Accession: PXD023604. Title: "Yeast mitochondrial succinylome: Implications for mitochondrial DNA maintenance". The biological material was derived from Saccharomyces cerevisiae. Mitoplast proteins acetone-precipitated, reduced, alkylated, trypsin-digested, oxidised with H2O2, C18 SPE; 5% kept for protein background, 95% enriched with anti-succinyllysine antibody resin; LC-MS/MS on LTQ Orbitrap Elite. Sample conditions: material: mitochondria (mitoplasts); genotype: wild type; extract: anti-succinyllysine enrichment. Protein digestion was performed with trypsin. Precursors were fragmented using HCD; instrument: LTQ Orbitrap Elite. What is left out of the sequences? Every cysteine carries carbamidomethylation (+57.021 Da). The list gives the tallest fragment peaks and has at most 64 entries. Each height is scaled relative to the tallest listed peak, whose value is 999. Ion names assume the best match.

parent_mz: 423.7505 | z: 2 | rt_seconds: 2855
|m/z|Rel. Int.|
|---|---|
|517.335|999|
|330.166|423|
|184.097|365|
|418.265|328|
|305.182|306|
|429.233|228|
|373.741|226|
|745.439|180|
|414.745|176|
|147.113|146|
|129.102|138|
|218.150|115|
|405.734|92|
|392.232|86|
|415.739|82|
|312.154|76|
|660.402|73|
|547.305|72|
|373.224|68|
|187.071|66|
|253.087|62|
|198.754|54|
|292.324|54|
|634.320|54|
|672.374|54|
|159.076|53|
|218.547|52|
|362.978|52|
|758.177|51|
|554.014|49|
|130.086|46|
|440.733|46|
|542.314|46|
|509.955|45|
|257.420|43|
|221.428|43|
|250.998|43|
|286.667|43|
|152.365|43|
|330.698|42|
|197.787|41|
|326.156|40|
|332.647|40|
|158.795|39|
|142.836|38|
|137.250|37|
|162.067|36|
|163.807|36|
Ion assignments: 147.113 [y1] | 218.150 [y2] | 305.182 [y3] | 418.265 [y4] | 517.335 [y5] | 745.439 [y6] | 373.224 [y6^2+] | 330.166 [b2] | 429.233 [b3] | 542.314 [b4] | 129.102 [y1-H2O] | 130.086 [y1-NH3] | 312.154 [b2-H2O] | 414.745 [prec-H2O^2+] | 159.076 [internal SA]
Sequence: TK[Succinyl]VISAK
Assignment confidence: good, 90%
Runners-up: none
Molecular formula: C37H67N9O13 | Monoisotopic mass: 845.4858 Da | Share of listed intensity explained: 60% | Protein: Dihydrolipoyl dehydrogenase, mitochondrial (LPD1, P09624) | Taxon: Saccharomyces cerevisiae | Observed mass: 845.486 Da | Termini: one end was not made by the enzyme